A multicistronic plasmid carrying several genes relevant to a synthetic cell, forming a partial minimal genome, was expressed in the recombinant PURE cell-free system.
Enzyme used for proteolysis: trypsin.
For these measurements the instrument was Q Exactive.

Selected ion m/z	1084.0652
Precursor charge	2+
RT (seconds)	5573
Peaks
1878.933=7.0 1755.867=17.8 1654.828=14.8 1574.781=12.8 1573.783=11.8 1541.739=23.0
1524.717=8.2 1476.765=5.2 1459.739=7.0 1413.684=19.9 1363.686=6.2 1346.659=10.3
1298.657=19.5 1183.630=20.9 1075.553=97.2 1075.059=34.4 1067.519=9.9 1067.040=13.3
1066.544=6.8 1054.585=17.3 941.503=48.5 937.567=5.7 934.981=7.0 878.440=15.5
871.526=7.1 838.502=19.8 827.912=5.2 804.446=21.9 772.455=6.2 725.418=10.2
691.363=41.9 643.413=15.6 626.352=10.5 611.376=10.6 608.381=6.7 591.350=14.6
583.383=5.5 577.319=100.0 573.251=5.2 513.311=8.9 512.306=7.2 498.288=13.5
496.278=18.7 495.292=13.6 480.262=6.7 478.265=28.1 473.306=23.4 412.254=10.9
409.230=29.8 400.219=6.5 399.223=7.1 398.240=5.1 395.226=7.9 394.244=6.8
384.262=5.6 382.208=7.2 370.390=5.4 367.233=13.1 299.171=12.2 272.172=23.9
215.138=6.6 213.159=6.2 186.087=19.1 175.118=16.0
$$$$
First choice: QGLITLQDDELHINPVHS[Dehydrated]R - 0.85
Mods: dehydration on S18 | Calculated monoisotopic mass: 2166.1182 Da | Mass error: -1.1 ppm | Backbone bonds with an ion: 15 of 18 | Stretches of unproven order: Q1-G2, V16-S18
Ion assignments:
- y1, 175.118
- b2, 186.087
- int(IT), 215.138
- b3, 299.171
- a4, 384.262
- b4-H2O, 394.244
- b4-NH3, 395.226
- b4, 412.254
- y4, 480.262
- b5-H2O, 495.292
- b5-NH3, 496.278
- y5, 577.319
- b6-H2O, 608.381
- y6, 691.363
- y7, 804.446
- y14(2+), 827.912
- y15(2+), 878.440
- y16(2+), 934.981
- y8, 941.503
- y9, 1054.585
- p-H2O(2+), 1075.059
- p-NH3(2+), 1075.553
- y10, 1183.630
- y11, 1298.657
- b12-NH3, 1346.659
- b12, 1363.686
- y12, 1413.684
- b13-NH3, 1459.739
- b13, 1476.765
- y13-NH3, 1524.717
- y13, 1541.739
- b14-NH3, 1573.783
- b14-NH3+i, 1574.781
- y14, 1654.828
- y15, 1755.867